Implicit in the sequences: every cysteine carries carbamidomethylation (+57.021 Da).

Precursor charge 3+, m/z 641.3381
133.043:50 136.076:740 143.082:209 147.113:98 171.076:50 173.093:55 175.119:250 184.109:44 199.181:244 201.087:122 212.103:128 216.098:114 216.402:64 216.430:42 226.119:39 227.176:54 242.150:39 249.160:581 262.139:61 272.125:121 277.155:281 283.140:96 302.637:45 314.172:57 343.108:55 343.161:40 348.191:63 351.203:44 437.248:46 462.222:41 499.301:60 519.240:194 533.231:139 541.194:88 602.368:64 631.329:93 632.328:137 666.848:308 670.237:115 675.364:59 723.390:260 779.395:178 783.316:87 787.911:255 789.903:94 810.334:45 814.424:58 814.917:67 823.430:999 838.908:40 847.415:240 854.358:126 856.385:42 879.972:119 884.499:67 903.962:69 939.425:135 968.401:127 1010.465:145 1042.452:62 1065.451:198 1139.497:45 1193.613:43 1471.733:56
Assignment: YLAEIATASERDEVAKR (0.99)
Precursor error: +1.0 ppm
Matched intensity: 53%
Protein match: 14-3-3 protein epsilon (EmuJ_000231300, A0A087W1V5)
Location: 135-151
Taxon: Echinococcus multilocularis
Observed mass: 1920.992 Da
Fragment assignments: 136.076 (immonium Y) | 173.093 (int(AT)) | 175.119 (y1) | 201.087 (int(AE)) | 249.160 (a2) | 277.155 (b2) | 314.172 (int(LAE)) | 348.191 (b3) | 437.248 (y7^2+) | 602.368 (y5) | 631.329 (y11^2+) | 666.848 (y12^2+) | 723.390 (y13^2+) | 779.395 (y14-17^2+) | 787.911 (y14^2+) | 814.424 (y15-18^2+) | 814.917 (y15-17^2+) | 823.430 (y15^2+) | 879.972 (y16^2+)

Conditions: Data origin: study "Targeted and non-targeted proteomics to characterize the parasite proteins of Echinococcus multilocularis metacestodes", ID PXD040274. Sample from Echinococcus multilocularis. Vesicle tissue lysed in 8 M urea, reduced, alkylated, short SDS-PAGE, lane cut into five slices, in-gel trypsin digestion; nanoLC C18 40-min gradient on Q Exactive, data-dependent top-10 label-free acquisition. Experimental condition: material: metacestode vesicle tissue; method: nanoLC C18, Q Exactive, data-dependent label-free. The digestion used trypsin. For these spectra the fragmentation method was HCD.